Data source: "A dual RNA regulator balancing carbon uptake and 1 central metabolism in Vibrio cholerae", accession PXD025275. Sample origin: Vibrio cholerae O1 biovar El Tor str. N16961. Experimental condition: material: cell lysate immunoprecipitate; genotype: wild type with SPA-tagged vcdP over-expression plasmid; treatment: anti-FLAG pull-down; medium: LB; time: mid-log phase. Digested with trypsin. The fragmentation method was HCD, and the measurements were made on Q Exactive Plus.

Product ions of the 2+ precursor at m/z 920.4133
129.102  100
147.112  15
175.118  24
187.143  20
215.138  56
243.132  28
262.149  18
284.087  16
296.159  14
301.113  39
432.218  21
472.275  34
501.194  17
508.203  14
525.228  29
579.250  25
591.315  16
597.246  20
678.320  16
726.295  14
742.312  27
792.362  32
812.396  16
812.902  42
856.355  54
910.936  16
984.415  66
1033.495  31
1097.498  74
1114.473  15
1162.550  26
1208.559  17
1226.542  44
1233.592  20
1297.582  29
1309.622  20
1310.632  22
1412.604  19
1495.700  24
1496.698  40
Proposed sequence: EIANDAELQNYM[+15.9949]QER
Confidence: 99%
Precursor mass error: +0.8 ppm
Matched intensity: 59%
Source protein: Lipoprotein, putative (VC_2298, Q9KPR8)
Protein positions: 189-203
Observed mass: 1838.812 Da
Residues the ladder does not order: E1-I2, A3-N4, Q13-E14
Fragment matches: 175.118 y1 | 215.138 a2 | 243.132 b2 | 296.159 b3-H2O | 301.113 internal AND | 432.218 y3 | 525.228 b5-H2O | 579.250 y4 | 597.246 b6-NH3 | 678.320 y5-CH4SO | 726.295 b7-NH3 | 742.312 y5 | 792.362 y6-CH4SO | 856.355 y6 | 984.415 y7 | 1033.495 y8-CH4SO | 1097.498 y8 | 1162.550 y9-CH4SO | 1226.542 y9 | 1297.582 y10 | 1412.604 y11